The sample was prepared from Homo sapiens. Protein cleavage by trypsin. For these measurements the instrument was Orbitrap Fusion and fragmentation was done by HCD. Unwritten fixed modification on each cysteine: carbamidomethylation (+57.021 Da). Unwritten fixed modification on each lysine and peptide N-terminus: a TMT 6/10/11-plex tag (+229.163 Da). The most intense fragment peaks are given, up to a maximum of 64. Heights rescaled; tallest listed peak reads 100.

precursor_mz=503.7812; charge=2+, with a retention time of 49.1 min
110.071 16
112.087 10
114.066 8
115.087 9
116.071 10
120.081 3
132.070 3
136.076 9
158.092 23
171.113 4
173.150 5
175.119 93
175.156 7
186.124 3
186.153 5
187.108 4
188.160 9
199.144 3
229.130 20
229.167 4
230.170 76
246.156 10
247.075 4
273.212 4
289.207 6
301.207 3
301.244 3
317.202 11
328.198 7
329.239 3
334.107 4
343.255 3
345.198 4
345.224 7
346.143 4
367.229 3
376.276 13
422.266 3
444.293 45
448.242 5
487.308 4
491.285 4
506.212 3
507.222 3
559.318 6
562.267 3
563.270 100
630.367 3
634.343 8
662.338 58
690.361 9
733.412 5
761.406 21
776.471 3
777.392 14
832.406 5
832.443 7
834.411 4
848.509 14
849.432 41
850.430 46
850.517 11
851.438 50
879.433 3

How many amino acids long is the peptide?
The peptide has 7 residues.

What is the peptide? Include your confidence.
SMDVVAR (very high)

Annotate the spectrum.
* 112.087 = Imm-R-NH3
* 158.092 = y1-NH3
* 171.113 = internal-VA
* 175.119 = y1
* 199.144 = internal-VV
* 229.130 = y2-NH3
* 230.170 = whole tag
* 246.156 = y2
* 247.075 = internal-MD
* 289.207 = a1
* 317.202 = b1
* 328.198 = y3-NH3
* 345.224 = y3
* 346.143 = internal-MDV
* 444.293 = y4
* 448.242 = b2
* 559.318 = y5
* 563.270 = b3
* 634.343 = a4
* 662.338 = b4
* 690.361 = y6
* 733.412 = a5
* 761.406 = b5
* 832.443 = b6